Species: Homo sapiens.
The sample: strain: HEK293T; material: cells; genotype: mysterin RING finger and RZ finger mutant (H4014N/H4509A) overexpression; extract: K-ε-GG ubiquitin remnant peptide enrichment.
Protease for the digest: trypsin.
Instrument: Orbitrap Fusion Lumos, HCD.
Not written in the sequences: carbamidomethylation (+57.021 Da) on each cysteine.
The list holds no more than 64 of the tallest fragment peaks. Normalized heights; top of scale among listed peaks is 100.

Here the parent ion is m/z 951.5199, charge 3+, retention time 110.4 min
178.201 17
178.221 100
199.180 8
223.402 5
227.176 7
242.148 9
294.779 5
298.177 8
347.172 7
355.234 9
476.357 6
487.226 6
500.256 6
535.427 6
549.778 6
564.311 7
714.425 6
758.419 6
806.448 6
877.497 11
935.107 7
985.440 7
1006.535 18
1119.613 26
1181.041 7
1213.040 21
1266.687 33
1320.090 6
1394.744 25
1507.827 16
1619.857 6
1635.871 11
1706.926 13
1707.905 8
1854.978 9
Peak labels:
564.311,y4
806.448,y5
877.497,y6
1006.535,y7
1119.613,y8
1266.687,y9
1394.744,y10
1507.827,y11
1635.871,y12
1706.926,y13
227.176,b2
355.234,b3
758.419,b7
199.180,a2
242.148,int LQ
347.172,int QFA
Assignment: ILQQAGFIQFAQLQFLEAK[+114.0429]ELFR
Posterior probability: 0.99
Modifications: a diglycine remnant of ubiquitin on K19; Monoisotopic mass: 2851.5385 Da; From protein: Transforming growth factor-beta receptor-associated protein 1 (TGFBRAP1, Q8WUH2); Residues whose order the peaks leave open: Q4-F7, I8-F10, E20-R23